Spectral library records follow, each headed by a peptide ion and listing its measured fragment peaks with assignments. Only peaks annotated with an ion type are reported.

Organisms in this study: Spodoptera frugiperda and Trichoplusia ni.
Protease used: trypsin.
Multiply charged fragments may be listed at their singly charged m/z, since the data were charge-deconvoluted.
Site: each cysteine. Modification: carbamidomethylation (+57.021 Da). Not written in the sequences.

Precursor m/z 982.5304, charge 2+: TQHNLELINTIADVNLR
175.119 23 y1
252.108 33 internal HN
367.173 43 b3
481.219 36 b4
501.313 81 y4
687.385 22 y6
723.337 21 b6
867.981 31 y15^2+
1015.550 100 y9
1128.627 37 y10
1241.715 95 y11
1370.760 73 y12
1483.824 26 y13
Assignment confidence: confident